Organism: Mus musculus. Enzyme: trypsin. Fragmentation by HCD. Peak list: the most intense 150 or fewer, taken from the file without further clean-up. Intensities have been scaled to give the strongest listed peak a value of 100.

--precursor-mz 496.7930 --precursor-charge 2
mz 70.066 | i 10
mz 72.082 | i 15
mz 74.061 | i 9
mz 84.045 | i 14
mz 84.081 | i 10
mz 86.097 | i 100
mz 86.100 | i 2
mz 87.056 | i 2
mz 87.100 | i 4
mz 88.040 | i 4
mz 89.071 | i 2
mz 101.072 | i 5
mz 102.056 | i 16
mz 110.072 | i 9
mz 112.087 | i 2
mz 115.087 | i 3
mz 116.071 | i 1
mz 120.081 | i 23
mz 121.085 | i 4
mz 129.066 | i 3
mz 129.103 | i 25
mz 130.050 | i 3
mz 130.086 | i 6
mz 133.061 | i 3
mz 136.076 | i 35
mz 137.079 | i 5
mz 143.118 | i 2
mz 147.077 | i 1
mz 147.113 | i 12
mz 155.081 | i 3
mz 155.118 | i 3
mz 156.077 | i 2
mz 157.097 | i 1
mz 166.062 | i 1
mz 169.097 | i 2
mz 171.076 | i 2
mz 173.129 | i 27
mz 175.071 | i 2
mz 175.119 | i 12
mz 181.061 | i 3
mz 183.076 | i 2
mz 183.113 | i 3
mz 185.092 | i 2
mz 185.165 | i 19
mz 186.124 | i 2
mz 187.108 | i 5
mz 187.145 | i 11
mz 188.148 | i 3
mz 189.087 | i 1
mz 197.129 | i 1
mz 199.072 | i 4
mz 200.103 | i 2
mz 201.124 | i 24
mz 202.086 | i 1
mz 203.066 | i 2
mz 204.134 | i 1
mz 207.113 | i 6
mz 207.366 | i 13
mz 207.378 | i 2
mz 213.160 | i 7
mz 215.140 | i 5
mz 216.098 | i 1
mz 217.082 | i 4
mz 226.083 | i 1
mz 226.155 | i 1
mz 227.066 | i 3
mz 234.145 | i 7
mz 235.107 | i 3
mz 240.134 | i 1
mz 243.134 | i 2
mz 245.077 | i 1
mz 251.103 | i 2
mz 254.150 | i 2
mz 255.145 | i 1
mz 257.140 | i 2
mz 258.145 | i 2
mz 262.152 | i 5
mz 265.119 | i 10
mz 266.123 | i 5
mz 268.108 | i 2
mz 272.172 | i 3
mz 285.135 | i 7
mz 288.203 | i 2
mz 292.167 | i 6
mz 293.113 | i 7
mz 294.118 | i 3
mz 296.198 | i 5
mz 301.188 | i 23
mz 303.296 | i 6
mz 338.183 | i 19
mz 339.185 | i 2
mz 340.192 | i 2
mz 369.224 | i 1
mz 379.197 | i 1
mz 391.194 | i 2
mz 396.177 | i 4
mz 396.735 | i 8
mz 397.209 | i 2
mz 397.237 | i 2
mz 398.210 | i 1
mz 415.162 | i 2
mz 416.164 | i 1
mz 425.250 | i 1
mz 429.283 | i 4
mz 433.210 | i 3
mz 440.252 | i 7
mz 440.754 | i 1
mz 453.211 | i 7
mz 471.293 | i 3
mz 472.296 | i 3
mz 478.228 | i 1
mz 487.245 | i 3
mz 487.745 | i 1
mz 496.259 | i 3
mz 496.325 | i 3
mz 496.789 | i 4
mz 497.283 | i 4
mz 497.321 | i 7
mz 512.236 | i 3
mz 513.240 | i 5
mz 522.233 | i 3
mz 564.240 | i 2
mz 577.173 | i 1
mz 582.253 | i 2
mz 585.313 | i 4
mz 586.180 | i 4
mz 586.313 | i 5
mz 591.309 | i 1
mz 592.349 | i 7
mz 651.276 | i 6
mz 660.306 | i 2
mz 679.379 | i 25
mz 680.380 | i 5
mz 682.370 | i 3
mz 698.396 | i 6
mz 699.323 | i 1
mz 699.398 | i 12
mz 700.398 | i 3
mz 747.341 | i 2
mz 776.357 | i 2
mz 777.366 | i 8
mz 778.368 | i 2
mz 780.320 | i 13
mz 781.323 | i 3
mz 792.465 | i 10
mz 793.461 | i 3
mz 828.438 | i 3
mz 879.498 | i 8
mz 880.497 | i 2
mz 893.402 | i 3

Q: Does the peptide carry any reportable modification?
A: No modification to report.

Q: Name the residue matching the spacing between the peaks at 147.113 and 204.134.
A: For a gap of 57.021, the match is glycine (G), with residue mass 57.021.

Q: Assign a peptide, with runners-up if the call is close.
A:
  LSLSYKPGK: 99%

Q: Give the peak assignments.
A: 70.066 immonium P | 84.081 immonium K-NH3 | 86.097 immonium L/I | 87.100 immonium L/I isotope | 129.103 y1-H2O | 130.086 y1-NH3 | 136.076 immonium Y | 137.079 immonium Y isotope | 147.113 y1 | 155.081 internal PG | 173.129 a2 | 183.113 b2-H2O | 186.124 y2-H2O | 187.108 y2-NH3 | 201.124 b2 | 204.134 y2 | 226.155 internal KP | 251.103 internal SY | 292.167 internal YK | 296.198 b3-H2O | 301.188 y3 | 340.192 y6^2 | 379.197 internal SYK | 396.735 y7^2 | 397.237 y7^2 isotope | 429.283 y4 | 440.252 y8^2 | 440.754 y8^2 isotope | 592.349 y5 | 679.379 y6 | 680.380 y6 isotope | 792.465 y7 | 879.498 y8 | 880.497 y8 isotope

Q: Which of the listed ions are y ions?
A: y1, y2, y3, y4, y5, y6, y7 and y8.